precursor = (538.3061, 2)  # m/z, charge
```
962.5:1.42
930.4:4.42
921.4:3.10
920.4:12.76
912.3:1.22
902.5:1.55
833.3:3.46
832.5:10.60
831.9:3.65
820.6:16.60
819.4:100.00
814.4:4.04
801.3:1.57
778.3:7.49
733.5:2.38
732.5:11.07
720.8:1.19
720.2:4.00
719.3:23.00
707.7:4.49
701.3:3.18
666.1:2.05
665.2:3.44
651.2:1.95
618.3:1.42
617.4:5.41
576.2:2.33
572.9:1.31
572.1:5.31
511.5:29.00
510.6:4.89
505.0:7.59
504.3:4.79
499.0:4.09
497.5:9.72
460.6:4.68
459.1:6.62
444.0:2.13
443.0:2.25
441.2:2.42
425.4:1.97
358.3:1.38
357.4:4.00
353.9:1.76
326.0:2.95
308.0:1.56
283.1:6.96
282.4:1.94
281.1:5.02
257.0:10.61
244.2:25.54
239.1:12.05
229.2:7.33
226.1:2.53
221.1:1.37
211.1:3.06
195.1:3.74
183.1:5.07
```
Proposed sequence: (ac)-ITSDIFIPK
Confidence: probable, 85%
Not ruled out: something else - unlikely, 15%
Modifications: acetylation on the N-terminus; Molecular formula: C51H82N10O15; Bond coverage: 7 of 8; Protein match: Ribonuclease R (rnr, O32231); Residues: 160-168
Labelled peaks:
244.2 y2
357.4 y3
504.3 y4
617.4 y5
732.5 y6
819.4 y7
920.4 y8
257.0 b2
459.1 b4
572.1 b5
719.3 b6
832.5 b7
226.1 y2-H2O
239.1 b2-H2O
326.0 b3-H2O
441.2 b4-H2O
701.3 b6-H2O
814.4 b7-H2O
229.2 a2
358.3 y3 13C
572.9 b5 13C
618.3 y5 13C
720.2 b6 13C
733.5 y6 13C
820.6 y7 13C
921.4 y8 13C

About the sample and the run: The specimen is from Bacillus subtilis subsp. subtilis str. 168. Sample details: strain: 168; material: cells; medium: LB; extract: anti-FLAG affinity pull-down, in-gel tryptic digest. Enzymatic digestion was performed using trypsin. Data were collected on Q Exactive Plus. Fragment m/z values are accurate only to about 0.5.